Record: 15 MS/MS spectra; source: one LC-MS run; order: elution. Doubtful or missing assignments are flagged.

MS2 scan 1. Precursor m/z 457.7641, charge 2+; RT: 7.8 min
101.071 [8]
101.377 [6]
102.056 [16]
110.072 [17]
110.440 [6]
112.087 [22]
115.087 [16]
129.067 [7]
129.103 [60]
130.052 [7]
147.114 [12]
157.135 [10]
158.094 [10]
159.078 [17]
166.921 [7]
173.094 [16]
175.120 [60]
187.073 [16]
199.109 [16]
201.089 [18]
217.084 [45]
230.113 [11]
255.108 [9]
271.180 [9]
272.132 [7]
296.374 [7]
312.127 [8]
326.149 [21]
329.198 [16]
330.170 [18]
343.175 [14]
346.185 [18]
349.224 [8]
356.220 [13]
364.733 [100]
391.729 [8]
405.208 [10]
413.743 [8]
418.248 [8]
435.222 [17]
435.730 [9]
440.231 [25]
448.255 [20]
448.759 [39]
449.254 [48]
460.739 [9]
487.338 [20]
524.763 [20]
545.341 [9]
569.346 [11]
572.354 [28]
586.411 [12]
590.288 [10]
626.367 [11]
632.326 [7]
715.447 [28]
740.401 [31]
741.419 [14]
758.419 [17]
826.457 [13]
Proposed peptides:
#1 ADRILGNR - very strong
Modified residues: none; From protein: DNA repair protein RadA (DEACI_0693, A0A8S0WLK2); Order taken from the database: A1-D2
Peak identities:
- 112.087: imm. R-NH3
- 158.094: y1-NH3
- 159.078: a2
- 175.120: y1
- 187.073: b2
- 326.149: b3-NH3
- 343.175: b3
- 346.185: y3
- 356.220: y6-NH3^2+
- 364.733: y6^2+
- 448.759: precursor-H2O^2+
- 449.254: precursor-NH3^2+
- 569.346: b5
- 572.354: y5
- 626.367: b6
- 826.457: y7-NH3
Further peaks fit a co-eluting peptide: AEEVAKLR/2 at m/z 458.27, with b2 201.089, y4 487.338, y5 586.411, y6 715.447, b7 741.419

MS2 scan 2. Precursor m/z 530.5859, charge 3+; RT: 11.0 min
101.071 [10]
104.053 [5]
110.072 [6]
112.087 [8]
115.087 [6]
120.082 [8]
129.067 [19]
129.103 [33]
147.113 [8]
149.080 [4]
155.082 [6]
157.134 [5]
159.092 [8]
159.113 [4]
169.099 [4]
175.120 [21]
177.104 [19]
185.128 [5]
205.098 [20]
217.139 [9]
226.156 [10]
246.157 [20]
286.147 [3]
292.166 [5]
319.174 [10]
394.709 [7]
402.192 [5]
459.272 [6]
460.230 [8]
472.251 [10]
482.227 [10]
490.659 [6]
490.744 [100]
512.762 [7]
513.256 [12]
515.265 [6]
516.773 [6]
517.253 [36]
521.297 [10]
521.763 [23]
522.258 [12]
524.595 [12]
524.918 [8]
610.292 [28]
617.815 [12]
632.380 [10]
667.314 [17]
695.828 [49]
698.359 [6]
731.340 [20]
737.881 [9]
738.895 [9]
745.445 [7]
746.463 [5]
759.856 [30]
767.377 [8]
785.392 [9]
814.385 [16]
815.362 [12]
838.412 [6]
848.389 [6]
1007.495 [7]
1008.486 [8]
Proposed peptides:
#1 AGAGNWNMNGTQGRR - very strong
Modified residues: none; From protein: CRISPR type III-associated RAMP protein Cmr6 (DEACI_0428, A0A8S0X0X0); Order taken from the database: N9-R14
Peak identities:
- 101.071: a2
- 104.053: imm. M
- 112.087: imm. R-NH3
- 129.067: b2
- 159.092: imm. W
- 175.120: y1
- 394.709: y7^2+
- 460.230: y8^2+
- 517.253: y9^2+
- 610.292: y10^2+
- 667.314: y11^2+
- 695.828: y12^2+
- 731.340: y13^2+
- 759.856: y14^2+

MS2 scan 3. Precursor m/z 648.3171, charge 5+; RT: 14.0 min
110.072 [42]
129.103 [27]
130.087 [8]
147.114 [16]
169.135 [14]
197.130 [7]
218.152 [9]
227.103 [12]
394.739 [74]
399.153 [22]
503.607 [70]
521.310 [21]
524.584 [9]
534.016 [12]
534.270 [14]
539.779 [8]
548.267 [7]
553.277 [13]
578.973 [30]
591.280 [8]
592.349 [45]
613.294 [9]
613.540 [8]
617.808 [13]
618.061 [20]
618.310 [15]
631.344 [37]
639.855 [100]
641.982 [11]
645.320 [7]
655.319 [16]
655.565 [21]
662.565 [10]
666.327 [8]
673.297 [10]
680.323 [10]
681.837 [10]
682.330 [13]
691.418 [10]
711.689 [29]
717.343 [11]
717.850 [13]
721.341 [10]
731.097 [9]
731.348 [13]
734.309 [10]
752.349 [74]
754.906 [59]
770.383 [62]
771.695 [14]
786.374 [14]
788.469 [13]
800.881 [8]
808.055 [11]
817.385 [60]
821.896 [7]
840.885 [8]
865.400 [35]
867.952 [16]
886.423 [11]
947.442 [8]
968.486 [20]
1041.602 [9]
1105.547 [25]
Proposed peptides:
#1 AAAGERVDPTHPEGDPEPGGRSEHPVAFGVAK - strong
Modified residues: none; From protein: Glycosyl transferase group 1 (DEACI_0249, A0A8S0VVJ3); Order taken from the database: A1-D8, P9-T10, P12-E13, G14-D15, P18-E23, F28-V30
Peak identities:
- 110.072: imm. H
- 129.103: y1-H2O
- 130.087: y1-NH3
- 147.114: y1
- 169.135: int PV-CO
- 197.130: int PV
- 218.152: y2
- 227.103: int PE
- 394.739: y8^2+
- 399.153: int PEGD
- 503.607: y15^3+
- 521.310: y5
- 553.277: b11^2+
- 578.973: y17^3+
- 592.349: y6
- 666.327: b13^2+
- 691.418: y7
- 711.689: y21^3+
- 752.349: b15^2+
- 754.906: y15^2+
- 770.383: b8
- 771.695: b23^3+
- 788.469: y8
- 800.881: b16^2+
- 817.385: b24^3+
- 865.400: b17^2+
- 867.952: y17^2+
- 968.486: b10
- 1105.547: b11

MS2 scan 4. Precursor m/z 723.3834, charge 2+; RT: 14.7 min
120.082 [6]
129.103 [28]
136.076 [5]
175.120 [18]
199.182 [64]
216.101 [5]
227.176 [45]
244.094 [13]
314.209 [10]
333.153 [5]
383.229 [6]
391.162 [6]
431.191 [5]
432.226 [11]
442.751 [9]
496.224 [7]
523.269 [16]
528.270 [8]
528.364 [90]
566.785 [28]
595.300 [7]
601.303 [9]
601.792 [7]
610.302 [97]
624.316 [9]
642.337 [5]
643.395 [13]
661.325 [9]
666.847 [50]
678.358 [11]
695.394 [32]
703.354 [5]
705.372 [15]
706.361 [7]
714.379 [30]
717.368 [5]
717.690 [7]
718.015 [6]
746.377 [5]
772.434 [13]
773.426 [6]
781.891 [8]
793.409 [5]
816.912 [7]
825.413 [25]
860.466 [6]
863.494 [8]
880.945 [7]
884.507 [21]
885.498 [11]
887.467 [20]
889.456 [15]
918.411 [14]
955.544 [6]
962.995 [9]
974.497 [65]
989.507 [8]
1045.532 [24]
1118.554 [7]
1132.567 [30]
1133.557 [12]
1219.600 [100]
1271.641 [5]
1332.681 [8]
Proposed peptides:
#1 LISSTYYIKDDK - strong
Modified residues: none; From protein: Dna-binding yheo uncharacterized bacteria similar hi0575 containing transcription regulator helix-turn-helix (DEACI_0165, A0A8S0W668); Order taken from the database: T5-K12
Peak identities:
- 129.103: y1-H2O
- 136.076: imm. Y
- 199.182: a2
- 227.176: b2
- 314.209: b3
- 383.229: b4-H2O
- 523.269: y8^2+
- 566.785: y9^2+
- 601.303: y10-H2O^2+
- 601.792: y10-NH3^2+
- 610.302: y10^2+
- 666.847: y11^2+
- 714.379: precursor-H2O^2+
- 1045.532: y8
- 1132.567: y9
- 1219.600: y10
- 1332.681: y11

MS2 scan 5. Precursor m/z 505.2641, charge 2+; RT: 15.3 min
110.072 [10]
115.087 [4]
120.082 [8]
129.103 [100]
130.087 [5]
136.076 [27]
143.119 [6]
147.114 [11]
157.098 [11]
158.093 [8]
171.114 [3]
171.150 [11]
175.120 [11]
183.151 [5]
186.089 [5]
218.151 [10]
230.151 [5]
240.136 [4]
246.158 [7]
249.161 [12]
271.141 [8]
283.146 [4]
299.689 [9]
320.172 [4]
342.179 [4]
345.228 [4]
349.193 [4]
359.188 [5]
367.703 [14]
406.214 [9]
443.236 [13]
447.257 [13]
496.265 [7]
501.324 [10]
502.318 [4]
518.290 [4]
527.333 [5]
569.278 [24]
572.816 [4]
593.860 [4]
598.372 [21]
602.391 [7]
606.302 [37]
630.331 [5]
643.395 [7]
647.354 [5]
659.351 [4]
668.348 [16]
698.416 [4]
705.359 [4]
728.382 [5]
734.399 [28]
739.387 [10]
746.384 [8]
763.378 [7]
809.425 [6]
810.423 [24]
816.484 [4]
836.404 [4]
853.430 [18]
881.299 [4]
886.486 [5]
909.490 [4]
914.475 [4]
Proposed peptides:
#1 GVNAVYGMAK - very strong
Modified residues: none; From protein: Peptidase M20 (DEACI_2438, A0A8S0X5M1); Order taken from the database: G1-V2
Peak identities:
- 129.103: a2
- 130.087: y1-NH3
- 136.076: imm. Y
- 147.114: y1
- 157.098: b2
- 218.151: y2
- 271.141: b3
- 342.179: b4
- 349.193: y3
- 406.214: y4
- 569.278: y5
- 668.348: y6
- 739.387: y7
- 836.404: y8-NH3
- 853.430: y8
Further peaks fit a co-eluting peptide: YRPIESPAPGVVAR/3 at m/z 504.62, with y1 175.120, y2 246.158, b2 320.172, y3 345.228, y6 598.372, b5 659.351, b6 746.384, b8 914.475

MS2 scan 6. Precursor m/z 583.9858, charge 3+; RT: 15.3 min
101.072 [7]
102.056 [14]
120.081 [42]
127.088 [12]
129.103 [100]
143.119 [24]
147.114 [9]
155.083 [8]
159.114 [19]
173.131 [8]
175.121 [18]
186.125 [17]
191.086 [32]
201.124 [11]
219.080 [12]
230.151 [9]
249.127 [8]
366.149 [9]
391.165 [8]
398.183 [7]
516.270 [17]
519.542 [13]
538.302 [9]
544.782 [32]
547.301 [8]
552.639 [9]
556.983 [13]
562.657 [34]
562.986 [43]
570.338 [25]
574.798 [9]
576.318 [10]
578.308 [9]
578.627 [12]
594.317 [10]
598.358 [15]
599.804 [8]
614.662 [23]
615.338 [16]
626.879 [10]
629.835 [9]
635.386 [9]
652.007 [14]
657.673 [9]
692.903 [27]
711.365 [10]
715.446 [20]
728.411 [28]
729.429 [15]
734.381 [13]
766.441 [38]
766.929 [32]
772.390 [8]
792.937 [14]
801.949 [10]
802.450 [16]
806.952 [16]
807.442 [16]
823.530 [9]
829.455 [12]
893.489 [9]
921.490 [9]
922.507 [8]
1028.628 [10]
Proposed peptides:
#1 M[Oxidation]AFDQINAKGGVLGGKK - strong
Modified residues: oxidation on M1; From protein: Extracellular ligand-binding receptor (DEACI_0435, A0A8S0XAH4); Order taken from the database: Q5-I6, N7-K9, G10-K16
Peak identities:
- 101.072: imm. Q
- 120.081: imm. F
- 129.103: y1-H2O
- 147.114: y1
- 155.083: b2-CH4SO
- 191.086: a2
- 219.080: b2
- 366.149: b3
- 391.165: int FDQ
- 578.308: precursor-NH3^3+
- 626.879: y13-NH3^2+
- 635.386: y13^2+
- 692.903: y14^2+
- 715.446: y8
- 766.441: y15^2+
- 792.937: y16-H2O^2+
- 801.949: y16^2+
- 802.450: y16^2+ 13C
- 1028.628: y11

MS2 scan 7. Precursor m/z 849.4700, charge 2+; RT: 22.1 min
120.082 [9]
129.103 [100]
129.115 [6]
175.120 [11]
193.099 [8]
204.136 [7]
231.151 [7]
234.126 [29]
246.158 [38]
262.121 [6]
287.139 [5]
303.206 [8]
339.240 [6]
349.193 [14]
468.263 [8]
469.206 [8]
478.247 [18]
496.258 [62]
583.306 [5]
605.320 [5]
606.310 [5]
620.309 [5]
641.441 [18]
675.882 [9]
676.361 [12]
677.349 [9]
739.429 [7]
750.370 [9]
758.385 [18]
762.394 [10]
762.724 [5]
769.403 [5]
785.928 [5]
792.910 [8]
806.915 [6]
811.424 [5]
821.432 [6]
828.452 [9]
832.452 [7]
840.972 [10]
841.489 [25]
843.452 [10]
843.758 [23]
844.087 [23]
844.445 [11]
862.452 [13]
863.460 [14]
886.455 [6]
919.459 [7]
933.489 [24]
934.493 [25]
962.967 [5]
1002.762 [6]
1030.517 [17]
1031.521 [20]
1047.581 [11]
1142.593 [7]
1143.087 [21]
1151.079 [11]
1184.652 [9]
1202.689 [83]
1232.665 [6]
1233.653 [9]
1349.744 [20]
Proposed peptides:
#1 GYKFPEYATPIKVGK - strong
Modified residues: none; From protein: Ferredoxin-NADP+ reductase (DEACI_2509, A0A8S0VXP4); Order taken from the database: G1-Y2, P5-T9, P10-K12, G14-K15
Peak identities:
- 120.082: imm. F
- 129.103: y1-H2O
- 193.099: a2
- 204.136: y2
- 303.206: y3
- 339.240: int PIK
- 349.193: b3
- 468.263: a4
- 478.247: b4-H2O
- 496.258: b4
- 641.441: y6
- 739.429: y13^2+
- 840.972: precursor-NH3^2+
- 1202.689: y11
- 1349.744: y12

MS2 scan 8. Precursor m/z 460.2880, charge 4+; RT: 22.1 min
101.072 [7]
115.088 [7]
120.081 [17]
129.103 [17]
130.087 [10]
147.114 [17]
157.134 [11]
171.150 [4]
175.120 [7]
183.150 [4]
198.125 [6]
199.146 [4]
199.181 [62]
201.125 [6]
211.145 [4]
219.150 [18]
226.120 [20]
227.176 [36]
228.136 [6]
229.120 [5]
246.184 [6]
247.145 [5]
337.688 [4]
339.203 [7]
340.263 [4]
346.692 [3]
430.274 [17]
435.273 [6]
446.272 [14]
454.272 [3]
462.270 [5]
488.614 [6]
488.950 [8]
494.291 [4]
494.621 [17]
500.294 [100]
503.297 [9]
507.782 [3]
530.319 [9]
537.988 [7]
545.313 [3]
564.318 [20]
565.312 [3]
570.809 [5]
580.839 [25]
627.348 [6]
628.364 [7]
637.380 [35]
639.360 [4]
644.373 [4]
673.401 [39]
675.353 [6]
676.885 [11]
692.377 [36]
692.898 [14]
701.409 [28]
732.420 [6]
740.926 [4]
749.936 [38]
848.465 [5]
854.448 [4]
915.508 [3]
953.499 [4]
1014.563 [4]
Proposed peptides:
#1 LIIPQLTAEKRSEIVK - very strong
Modified residues: none; From protein: Ribosome-recycling factor (frr, A0A8S0WHA8); Order taken from the database: A8-E9, K10-I14
Peak identities:
- 101.072: imm. Q
- 129.103: y1-H2O
- 130.087: y1-NH3
- 147.114: y1
- 183.150: int IP-CO
- 198.125: int PQ-CO
- 199.181: a2
- 211.145: int IP
- 226.120: int PQ
- 227.176: b2
- 246.184: y2
- 339.203: int IPQ
- 340.263: b3
- 430.274: y7^2+
- 500.294: y13^3+
- 530.319: y9^2+
- 537.988: y14^3+
- 580.839: y10^2+
- 637.380: y11^2+
- 692.898: y12-NH3^2+
- 701.409: y12^2+
- 740.926: y13-H2O^2+
- 749.936: y13^2+

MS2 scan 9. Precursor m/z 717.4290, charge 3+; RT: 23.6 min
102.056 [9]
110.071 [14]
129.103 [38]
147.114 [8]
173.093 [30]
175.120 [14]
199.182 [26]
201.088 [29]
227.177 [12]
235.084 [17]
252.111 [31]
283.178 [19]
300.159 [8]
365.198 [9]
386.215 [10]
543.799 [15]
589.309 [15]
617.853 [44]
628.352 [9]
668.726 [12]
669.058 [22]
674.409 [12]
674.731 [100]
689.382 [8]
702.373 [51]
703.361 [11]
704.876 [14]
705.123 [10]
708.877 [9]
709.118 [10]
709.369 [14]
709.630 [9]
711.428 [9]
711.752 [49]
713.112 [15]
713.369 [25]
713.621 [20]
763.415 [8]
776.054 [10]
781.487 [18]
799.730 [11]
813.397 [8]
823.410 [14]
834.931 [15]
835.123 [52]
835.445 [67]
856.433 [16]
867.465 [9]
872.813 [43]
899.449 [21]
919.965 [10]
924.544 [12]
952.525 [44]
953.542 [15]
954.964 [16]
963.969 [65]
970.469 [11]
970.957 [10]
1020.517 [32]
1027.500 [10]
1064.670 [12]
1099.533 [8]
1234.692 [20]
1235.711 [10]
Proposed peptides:
#1 RFLGDNVQRPLLVLPERK - strong
Modified residues: none; From protein: Dihydroprymidine dehydrogenase domain II, 4Fe-4S cluster (DEACI_4127, A0A8S0WRH5); Order taken from the database: R1-D5, V7-R9, P10-E16
Peak identities:
- 102.056: imm. E
- 129.103: y1-H2O
- 147.114: y1
- 543.799: b9^2+
- 589.309: b5
- 703.361: b6
- 711.428: precursor-H2O^3+
- 711.752: precursor-NH3^3+
- 781.487: y13^2+
- 924.544: b16^2+

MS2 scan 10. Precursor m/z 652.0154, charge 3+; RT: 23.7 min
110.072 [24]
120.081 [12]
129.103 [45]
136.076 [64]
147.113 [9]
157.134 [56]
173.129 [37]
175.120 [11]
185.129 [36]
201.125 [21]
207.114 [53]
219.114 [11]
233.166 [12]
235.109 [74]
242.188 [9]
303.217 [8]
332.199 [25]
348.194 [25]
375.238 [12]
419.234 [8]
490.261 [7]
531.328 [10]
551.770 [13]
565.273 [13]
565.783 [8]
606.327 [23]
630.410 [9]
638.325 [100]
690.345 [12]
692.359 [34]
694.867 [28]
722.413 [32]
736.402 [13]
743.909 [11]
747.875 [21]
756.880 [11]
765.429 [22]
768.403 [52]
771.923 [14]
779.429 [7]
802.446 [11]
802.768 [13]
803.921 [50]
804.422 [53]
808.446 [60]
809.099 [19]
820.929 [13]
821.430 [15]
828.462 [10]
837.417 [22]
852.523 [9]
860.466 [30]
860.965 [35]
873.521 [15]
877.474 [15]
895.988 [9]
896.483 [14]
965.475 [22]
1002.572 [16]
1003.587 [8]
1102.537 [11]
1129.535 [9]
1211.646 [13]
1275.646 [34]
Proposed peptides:
#1 SILKEPAIHQFAEDSIR - strong
#2 YALAFIPAEARAEM[Oxidation]EKK - very weak
More than one peptide fits the precursor and some of the fragments.
Modified residues: none; From protein: ABC transporter (DEACI_0589, A0A8S0W3B1); Order taken from the database: S1-I2, P6-I8, A12-E13, S15-I16
Peak identities, taking the likeliest candidate:
- 110.072: imm. H
- 120.081: imm. F
- 173.129: a2
- 175.120: y1
- 201.125: b2
- 375.238: y3
- 490.261: y4
- 551.770: y9^2+
- 690.345: y6
- 692.359: y12^2+
- 722.413: b7-NH3
- 747.875: y13-H2O^2+
- 756.880: y13^2+
- 820.929: y14^2+
- 821.430: y14^2+ 13C
- 837.417: y7
- 852.523: b8
- 877.474: y15^2+
- 965.475: y8
- 1102.537: y9

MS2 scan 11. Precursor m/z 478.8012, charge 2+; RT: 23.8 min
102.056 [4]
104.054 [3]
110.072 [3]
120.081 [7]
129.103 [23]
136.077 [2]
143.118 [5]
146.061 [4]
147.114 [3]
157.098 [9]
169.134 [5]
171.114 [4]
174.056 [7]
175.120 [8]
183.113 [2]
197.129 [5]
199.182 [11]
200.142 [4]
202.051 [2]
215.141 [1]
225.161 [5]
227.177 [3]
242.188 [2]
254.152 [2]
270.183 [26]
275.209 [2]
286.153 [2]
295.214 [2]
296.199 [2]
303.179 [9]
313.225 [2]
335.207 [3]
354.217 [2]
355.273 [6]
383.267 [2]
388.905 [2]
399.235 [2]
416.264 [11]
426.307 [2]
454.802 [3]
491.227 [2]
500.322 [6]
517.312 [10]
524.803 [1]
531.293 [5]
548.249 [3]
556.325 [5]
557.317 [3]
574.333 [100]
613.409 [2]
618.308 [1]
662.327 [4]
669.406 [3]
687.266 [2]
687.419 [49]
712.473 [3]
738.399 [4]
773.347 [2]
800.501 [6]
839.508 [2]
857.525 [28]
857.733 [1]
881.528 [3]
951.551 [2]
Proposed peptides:
#1 VGLIGTLGAR - very strong
Modified residues: none; From protein: UDP-N-acetylmuramoyl-L-alanyl-D-glutamate--2,6-diaminopimelate ligase (murE, A0A8S0VYC2); Order taken from the database: G8-A9
Peak identities:
- 129.103: a2
- 143.118: int GL-CO
- 157.098: b2
- 171.114: int GL
- 175.120: y1
- 197.129: int TL-H2O
- 199.182: int LI-CO
- 215.141: int TL
- 227.177: int LI
- 242.188: a3
- 270.183: b3
- 286.153: y3-NH3
- 303.179: y3
- 335.207: y7-H2O^2+
- 355.273: a4
- 383.267: b4
- 399.235: y4-NH3
- 416.264: y4
- 517.312: y5
- 556.325: y6-H2O
- 574.333: y6
- 669.406: y7-H2O
- 687.419: y7
- 800.501: y8
- 839.508: y9-H2O
- 857.525: y9

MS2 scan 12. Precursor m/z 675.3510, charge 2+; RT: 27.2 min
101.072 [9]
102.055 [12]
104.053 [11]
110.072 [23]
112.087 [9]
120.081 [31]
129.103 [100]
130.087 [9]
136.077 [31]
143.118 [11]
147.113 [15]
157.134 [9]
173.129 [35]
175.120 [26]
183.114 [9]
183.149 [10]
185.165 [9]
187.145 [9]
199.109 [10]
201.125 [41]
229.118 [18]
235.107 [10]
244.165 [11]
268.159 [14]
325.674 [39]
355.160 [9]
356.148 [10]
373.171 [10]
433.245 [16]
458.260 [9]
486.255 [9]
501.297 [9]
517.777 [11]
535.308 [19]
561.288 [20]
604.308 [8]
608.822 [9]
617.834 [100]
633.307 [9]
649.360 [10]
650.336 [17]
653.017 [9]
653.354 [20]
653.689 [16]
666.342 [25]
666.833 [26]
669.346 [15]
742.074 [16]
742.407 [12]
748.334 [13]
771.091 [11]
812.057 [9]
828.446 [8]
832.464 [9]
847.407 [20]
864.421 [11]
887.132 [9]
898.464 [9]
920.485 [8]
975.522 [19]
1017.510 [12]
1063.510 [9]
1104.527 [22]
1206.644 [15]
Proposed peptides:
#1 DLSGLVDDRFGR - very strong
Modified residues: none; From protein: Dinitrogenase iron-molybdenum cofactor (DEACI_1025, A0A8S0WET8); Order taken from the database: V6-D7, R9-G11
Peak identities:
- 112.087: imm. R-NH3
- 120.081: imm. F
- 175.120: y1
- 201.125: a2
- 229.118: b2
- 355.160: b4-H2O
- 373.171: b4
- 458.260: a5
- 486.255: b5
- 517.777: y9^2+
- 535.308: y4
- 561.288: y10^2+
- 608.822: y11-H2O^2+
- 617.834: y11^2+
- 633.307: y5-NH3
- 650.336: y5
- 666.342: precursor-H2O^2+
- 666.833: precursor-NH3^2+
- 748.334: y6-NH3
- 847.407: y7-NH3
- 864.421: y7
- 1017.510: y9-NH3

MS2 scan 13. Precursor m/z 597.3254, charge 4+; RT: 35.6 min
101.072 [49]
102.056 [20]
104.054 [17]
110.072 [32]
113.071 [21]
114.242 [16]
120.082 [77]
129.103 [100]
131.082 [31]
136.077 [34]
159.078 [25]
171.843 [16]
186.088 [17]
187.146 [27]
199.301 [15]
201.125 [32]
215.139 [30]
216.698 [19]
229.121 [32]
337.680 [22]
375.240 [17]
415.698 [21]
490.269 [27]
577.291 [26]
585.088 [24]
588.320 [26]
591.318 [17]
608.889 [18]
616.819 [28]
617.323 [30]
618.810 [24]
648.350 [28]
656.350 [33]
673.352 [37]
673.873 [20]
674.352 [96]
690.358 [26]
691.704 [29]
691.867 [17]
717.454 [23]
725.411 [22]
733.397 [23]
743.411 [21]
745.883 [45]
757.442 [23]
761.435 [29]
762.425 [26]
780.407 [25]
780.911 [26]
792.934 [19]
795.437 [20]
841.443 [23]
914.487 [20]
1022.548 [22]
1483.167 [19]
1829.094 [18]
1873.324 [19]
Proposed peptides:
#1 IDEEKVLKWLTTGAQPSDTVR - strong
Modified residues: none; From protein: Small ribosomal subunit protein bS16 (rpsP, A0A8S0Y430); Order taken from the database: I1-D2, E3-K5, V6-L7, K8-A14, T19-R21
Peak identities:
- 101.072: imm. Q
- 102.056: imm. E
- 201.125: a2
- 229.121: b2
- 337.680: y6^2+
- 375.240: y3
- 490.269: y4
- 577.291: y5
- 591.318: y16^3+
- 656.350: y6-H2O
- 674.352: y6
- 780.407: y14^2+
- 780.911: y14^2+ 13C
- 792.934: b14^2+

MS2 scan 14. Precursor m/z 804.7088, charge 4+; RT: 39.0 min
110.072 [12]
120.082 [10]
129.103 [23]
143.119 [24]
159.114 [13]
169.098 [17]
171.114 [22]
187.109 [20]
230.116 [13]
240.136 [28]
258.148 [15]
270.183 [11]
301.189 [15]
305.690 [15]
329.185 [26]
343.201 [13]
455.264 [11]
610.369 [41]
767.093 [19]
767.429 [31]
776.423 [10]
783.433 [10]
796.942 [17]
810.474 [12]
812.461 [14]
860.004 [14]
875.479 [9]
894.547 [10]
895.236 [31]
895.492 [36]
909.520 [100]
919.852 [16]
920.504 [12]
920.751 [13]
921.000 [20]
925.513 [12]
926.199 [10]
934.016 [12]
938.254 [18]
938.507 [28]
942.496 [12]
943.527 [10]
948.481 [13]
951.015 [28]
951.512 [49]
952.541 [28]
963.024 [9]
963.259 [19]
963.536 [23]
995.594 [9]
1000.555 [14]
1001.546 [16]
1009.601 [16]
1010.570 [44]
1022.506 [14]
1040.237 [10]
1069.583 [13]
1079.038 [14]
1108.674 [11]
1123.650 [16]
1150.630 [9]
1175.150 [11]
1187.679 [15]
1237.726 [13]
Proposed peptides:
#1 VSAALTEAVDEIIGKPAAKDLLTPTTPPAGIR - strong
Modified residues: none; From protein: DGC domain (DEACI_1464, A0A8S0VX32); Order taken from the database: V1-S2, T6-V9, D10-I13, G14-K15, P16-L21, P27-R32
Peak identities:
- 159.114: a2
- 169.098: b2-H2O
- 187.109: b2
- 230.116: int SAA
- 240.136: b3-H2O
- 258.148: b3
- 301.189: a4
- 305.690: y6^2+
- 329.185: b4
- 343.201: int SAAL
- 455.264: y9^2+
- 610.369: y6
- 767.429: y15-NH3^2+
- 812.461: y8
- 860.004: y17^2+
- 909.520: y9
- 925.513: y27^3+
- 952.541: y19^2+
- 1010.570: y10
- 1123.650: y11
- 1187.679: y23^2+

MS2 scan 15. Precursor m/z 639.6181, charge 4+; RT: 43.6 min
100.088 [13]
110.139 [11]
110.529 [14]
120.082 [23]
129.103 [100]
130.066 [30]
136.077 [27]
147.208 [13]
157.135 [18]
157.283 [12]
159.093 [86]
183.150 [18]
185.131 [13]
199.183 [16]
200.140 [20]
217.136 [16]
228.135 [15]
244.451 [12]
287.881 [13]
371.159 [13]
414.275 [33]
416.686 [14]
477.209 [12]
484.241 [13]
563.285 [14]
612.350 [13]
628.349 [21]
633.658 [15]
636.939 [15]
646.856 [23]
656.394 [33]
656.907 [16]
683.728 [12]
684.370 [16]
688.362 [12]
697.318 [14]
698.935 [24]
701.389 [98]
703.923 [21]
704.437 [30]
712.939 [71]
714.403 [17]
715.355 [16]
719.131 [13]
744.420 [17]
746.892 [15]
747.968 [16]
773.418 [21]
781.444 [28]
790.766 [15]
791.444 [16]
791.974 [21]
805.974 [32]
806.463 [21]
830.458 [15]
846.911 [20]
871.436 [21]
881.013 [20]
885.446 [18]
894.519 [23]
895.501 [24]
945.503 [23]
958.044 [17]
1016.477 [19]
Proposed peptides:
#1 EGLKVGLFRPITIWPFPSGEIAK - weak
Peak identities:
- 120.082: imm. F
- 129.103: y1-H2O
- 159.093: imm. W
- 200.140: y2-H2O
- 371.159: int PSGE
- 484.241: int PSGEI
- 656.394: b12^2+
- 701.389: y7
- 703.923: b13-H2O^2+
- 712.939: b13^2+
- 805.974: b14^2+
- 945.503: y9

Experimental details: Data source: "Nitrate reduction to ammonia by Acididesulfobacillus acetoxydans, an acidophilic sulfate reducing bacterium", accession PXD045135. Organism: Acididesulfobacillus acetoxydans. Conditions of this sample: strain: DSM 29876; material: cells; medium: anoxic basal medium with glycerol and yeast extract; time: mid-exponential phase; treatment: sulfate as electron acceptor (20 mM sulfate). The proteins were cleaved with trypsin. These are HCD spectra acquired on Orbitrap Exploris 480.